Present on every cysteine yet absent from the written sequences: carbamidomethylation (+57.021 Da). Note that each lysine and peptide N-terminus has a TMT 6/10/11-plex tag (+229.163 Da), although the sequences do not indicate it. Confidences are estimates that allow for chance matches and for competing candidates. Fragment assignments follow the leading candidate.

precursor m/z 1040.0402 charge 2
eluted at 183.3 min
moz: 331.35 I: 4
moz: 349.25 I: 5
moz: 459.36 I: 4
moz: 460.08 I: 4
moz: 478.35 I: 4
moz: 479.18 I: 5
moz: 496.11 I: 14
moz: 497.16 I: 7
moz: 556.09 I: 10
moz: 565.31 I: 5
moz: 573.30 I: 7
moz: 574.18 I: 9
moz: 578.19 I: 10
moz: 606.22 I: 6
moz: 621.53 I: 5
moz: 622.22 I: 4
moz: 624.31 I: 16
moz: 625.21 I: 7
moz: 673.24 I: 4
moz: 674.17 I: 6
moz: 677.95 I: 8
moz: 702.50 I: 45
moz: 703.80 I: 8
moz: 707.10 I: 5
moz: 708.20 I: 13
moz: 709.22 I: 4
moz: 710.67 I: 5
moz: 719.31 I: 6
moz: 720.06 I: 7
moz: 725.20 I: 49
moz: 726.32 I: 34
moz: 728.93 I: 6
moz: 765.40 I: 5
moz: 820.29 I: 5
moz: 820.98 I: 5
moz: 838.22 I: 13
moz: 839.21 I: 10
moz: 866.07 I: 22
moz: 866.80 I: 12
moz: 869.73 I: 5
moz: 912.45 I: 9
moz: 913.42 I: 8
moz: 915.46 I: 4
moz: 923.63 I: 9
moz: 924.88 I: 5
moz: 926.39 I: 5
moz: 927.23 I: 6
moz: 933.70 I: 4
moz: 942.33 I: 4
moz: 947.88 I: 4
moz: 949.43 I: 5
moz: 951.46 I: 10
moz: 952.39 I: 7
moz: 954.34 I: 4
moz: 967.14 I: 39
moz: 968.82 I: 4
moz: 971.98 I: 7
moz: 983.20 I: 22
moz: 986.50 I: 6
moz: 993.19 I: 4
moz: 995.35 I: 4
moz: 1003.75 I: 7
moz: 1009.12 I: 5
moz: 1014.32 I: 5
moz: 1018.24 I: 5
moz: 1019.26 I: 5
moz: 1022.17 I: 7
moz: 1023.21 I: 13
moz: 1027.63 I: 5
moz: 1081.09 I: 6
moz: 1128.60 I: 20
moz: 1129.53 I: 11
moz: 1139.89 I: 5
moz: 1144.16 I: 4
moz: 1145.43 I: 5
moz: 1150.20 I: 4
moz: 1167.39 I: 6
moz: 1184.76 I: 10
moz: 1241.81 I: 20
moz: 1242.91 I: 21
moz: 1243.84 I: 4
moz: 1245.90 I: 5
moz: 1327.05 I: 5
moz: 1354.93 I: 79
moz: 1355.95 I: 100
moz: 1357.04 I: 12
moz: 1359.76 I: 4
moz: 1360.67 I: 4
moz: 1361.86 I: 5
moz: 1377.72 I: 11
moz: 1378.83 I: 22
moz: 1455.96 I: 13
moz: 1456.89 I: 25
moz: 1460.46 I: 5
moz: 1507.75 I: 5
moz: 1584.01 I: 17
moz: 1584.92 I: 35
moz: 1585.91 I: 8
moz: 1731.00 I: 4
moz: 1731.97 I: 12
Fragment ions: 349.25 y3 +NSE, 496.11 y4 +F, 624.31 y5 +Q, 725.20 y6 +T, 838.22 y7 +I, 951.46 y8 +L, 1377.72 y12, 331.35 b1 +T, 573.30 b3 +EL, 702.50 b4 +E, 912.45 b6 +PL, 1128.60 b8 +SE, 1241.81 b9 +L, 1354.93 b10 +I, 1455.96 b11 +T, 1584.01 b12 +Q, 478.35 y4-H2O, 479.18 y4-NH3, 606.22 y5-H2O, 1359.76 y12-H2O, 1731.97 y15-NH3, 625.21 y5 M+1, 952.39 y8 M+1, 1129.53 b8 M+1
Plausible peptides:
  TELEPLSELITQFNSE: confident
Cleavages seen: 10 of 15

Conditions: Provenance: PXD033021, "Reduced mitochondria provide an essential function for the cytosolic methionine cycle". Sample species: Paratrimastix pyriformis. Sample details: material: cells; tmt channels: differential centrifugation subcellular fractions (LOPIT). Protease used: trypsin. Acquisition: CID on Orbitrap Fusion. Fragment masses are of low resolution, good to about 0.5 m/z.